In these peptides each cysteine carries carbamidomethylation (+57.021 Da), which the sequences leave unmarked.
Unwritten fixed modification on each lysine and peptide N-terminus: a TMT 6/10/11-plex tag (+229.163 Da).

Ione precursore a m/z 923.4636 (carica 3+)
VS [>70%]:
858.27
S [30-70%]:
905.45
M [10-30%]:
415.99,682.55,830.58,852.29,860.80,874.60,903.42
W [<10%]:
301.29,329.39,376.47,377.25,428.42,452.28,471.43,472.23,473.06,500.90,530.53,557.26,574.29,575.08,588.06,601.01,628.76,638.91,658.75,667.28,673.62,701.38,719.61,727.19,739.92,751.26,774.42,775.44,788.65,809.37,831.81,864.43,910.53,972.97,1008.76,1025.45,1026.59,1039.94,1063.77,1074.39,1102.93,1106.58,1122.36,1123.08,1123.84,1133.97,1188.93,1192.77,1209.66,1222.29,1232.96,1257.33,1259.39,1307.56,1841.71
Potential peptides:
1) VVEAVNS(+79.97)DS(+79.97)DSEFGIPKK - high, 98%
Mods: phosphorylation on S7 and phosphorylation on S9
Elemental formula: C107[13C]12H195N24[15N]3O43P2
Precursor error: -0.0 ppm
Bond coverage: 11 of 17
Source protein: DNA topoisomerase 2-beta (TOP2B, Q02880)
Location: 1516-1533
Neutral mass: 2767.369 Da
Order taken from the database: A4-S7, D8-S9, G14-I15, P16-K17
Peak identities: 376.47 is y1+ +K; 830.58 is y3+ +PK; 415.99 is y3++; 500.90 is y5++ +GI; 574.29 is y6++ +F; 638.91 is y7++ +E; 682.55 is y8++ +S; 739.92 is y9++ +D; 588.06 is y11+++ +DS(+79.97); 329.39 is b1+ +V; 428.42 is b2+ +V; 557.26 is b3+ +E; 1008.76 is b7+; 774.42 is y10-H3PO4++; 1122.36 is y16-H3PO4++; 910.53 is b7-H3PO4+; 1025.45 is b8-H3PO4+; 1192.77 is b9-H3PO4+; 1307.56 is b10-H3PO4+; 864.43 is b14-H3PO4++; 1026.59 is b8-H3PO4+ isotope

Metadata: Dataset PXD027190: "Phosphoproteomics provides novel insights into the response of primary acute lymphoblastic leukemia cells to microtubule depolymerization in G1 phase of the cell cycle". Taxonomy: Homo sapiens. Sample details: strain: ALL-5 primary acute lymphoblastic leukemia cells; material: cells (G1 phase, elutriated); health: acute lymphoblastic leukemia; medium: Iscove's Modified Dulbecco's Medium with supplements; extract: phosphopeptide enriched (TiO2 and Fe-NTA). Protease used: trypsin. The instrument used was Orbitrap Fusion Lumos. Fragment tolerance: 0.5 m/z.